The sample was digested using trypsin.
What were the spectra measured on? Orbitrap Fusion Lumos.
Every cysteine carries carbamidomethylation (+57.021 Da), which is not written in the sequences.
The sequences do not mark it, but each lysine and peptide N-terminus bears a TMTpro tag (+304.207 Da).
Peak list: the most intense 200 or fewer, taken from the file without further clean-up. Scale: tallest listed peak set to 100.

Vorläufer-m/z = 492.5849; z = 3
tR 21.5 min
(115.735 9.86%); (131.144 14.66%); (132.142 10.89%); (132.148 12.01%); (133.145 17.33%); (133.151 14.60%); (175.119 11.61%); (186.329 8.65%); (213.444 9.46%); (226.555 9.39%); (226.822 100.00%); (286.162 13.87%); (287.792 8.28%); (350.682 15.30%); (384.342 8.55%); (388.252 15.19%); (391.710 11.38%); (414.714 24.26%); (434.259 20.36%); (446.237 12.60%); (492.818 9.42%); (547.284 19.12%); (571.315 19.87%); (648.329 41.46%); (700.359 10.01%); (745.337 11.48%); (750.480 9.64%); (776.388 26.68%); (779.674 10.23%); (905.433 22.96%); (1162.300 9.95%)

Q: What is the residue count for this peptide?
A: 10 residues in total.

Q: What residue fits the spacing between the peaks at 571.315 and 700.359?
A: A gap of 129.044 fits glutamate (E), residue mass 129.043.

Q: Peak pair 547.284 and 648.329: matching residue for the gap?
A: With a residue mass of 101.048, threonine (T) matches the gap of 101.045.

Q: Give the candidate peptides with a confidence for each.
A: T[Formyl]HEQTTAAER
Posterior probability: 0.90
Other candidates: none found

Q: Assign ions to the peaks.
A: tag reporter 131.14 | tag reporter 132.14 | tag reporter 132.15 | tag reporter 133.15 | tag reporter 133.15 | y1 175.12 | b2++ 286.16 | b3++ 350.68 | b4++ 414.71 | b1 434.26 | y4 446.24 | y5 547.28 | b2 571.32 | y6 648.33 | b3 700.36 | y7 776.39 | y8 905.43

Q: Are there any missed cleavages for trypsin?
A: The peptide contains none.

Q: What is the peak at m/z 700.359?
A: You are looking at b3 at m/z 700.359, which corresponds to the first 3 residues (THE), charge 1+.

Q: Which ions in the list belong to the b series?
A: b1, b2, b3 and b4.